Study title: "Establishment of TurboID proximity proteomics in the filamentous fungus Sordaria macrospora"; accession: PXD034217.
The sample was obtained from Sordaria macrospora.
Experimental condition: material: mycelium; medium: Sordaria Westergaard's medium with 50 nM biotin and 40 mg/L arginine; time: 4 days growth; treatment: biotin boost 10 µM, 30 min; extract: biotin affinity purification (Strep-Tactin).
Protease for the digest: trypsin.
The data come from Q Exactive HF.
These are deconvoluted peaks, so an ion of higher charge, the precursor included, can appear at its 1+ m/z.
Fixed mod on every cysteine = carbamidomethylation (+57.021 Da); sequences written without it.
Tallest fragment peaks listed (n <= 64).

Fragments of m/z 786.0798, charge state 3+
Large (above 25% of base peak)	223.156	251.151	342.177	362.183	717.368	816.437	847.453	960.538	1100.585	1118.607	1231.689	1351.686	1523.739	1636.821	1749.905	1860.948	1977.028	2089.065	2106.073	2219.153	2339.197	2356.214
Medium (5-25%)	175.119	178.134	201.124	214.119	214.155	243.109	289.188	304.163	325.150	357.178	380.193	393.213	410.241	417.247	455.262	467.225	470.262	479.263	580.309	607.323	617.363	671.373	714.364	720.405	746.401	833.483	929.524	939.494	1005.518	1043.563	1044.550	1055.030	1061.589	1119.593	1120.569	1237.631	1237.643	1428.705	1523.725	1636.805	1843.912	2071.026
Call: HIEVQLLGDNHGNIVHLYER
Estimated confidence: 99%
Modified residues: none; Molecular formula: C104H162N32O31; Theoretical neutral mass: 2355.2084 Da; Precursor error: +3.9 ppm; Intensity explained: 62%; From protein: Pyruvate carboxylase (SMACR_05967, A0A8S8ZUM7); Residues: 231-250; Species: Sordaria macrospora; Order not fixed by the main ion series: G8-D9
Peak labels: 175.119 = y_1; 223.156 = a_2; 251.151 = b_2; 304.163 = y_2; 357.178 = internal EVQ; 362.183 = b_3-H2O; 380.193 = b_3; 417.247 = b_7 2+; 467.225 = y_3; 470.262 = internal IEVQ; 479.263 = b_4; 580.309 = y_4; 607.323 = b_5; 714.364 = b_13 2+; 717.368 = y_5; 720.405 = b_6; 816.437 = y_6; 833.483 = b_7; 929.524 = y_7; 939.494 = y_16 2+; 1043.563 = y_8; 1100.585 = y_9; 1119.593 = b_10; 1237.643 = y_10; 1351.686 = y_11; 1523.739 = y_13; 1636.821 = y_14; 1749.905 = y_15; 1860.948 = y_16-NH3; 1977.028 = y_17; 2089.065 = y_18-NH3; 2106.073 = y_18; 2219.153 = y_19; 2356.214 = precursor